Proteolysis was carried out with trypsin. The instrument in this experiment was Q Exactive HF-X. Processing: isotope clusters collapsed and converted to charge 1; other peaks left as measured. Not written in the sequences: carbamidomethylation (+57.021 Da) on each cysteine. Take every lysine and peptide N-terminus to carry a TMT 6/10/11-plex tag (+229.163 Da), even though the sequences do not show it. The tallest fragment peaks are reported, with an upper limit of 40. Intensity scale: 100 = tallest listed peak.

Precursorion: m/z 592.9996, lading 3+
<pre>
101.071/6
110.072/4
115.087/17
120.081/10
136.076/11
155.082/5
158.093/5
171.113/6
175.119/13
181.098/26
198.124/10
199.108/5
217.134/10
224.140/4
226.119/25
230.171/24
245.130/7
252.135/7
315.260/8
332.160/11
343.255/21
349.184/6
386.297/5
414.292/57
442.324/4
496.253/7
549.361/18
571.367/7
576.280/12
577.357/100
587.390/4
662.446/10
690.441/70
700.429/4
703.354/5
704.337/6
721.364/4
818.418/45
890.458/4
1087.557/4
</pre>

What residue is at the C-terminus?
Arginine [R].

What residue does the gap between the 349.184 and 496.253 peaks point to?
They sit 147.069 apart, and that matches phenylalanine (F) (residue mass 147.068).

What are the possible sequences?
LAYLPTAPQPFSSR - almost certain, 99%

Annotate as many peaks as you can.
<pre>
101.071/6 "imm(Q)"
110.072/4 "?"
115.087/17 "?"
120.081/10 "imm(F)"
136.076/11 "imm(Y)"
155.082/5 "?"
158.093/5 "y1-NH3"
171.113/6 "int PT-CO"
175.119/13 "y1"
181.098/26 "int PT-H2O"
198.124/10 "int PQ-CO"
199.108/5 "int PT"
217.134/10 "int PF-CO"
224.140/4 "?"
226.119/25 "int PQ"
230.171/24 "intact tag"
245.130/7 "int PF"
252.135/7 "?"
315.260/8 "a1"
332.160/11 "y3-NH3"
343.255/21 "b1"
349.184/6 "y3"
386.297/5 "a2"
414.292/57 "b2"
442.324/4 "?"
496.253/7 "y4"
549.361/18 "a3"
571.367/7 "?"
576.280/12 "y5-NH3"
577.357/100 "b3"
587.390/4 "?"
662.446/10 "a4"
690.441/70 "b4"
700.429/4 "?"
703.354/5 "y6-H2O"
704.337/6 "y6-NH3"
721.364/4 "y6"
818.418/45 "y7"
890.458/4 "?"
1087.557/4 "y10"
</pre>

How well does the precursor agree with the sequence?
m/z (calc) = 592.9997; error = -0.2 ppm.

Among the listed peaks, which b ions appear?
b1, b2, b3 and b4.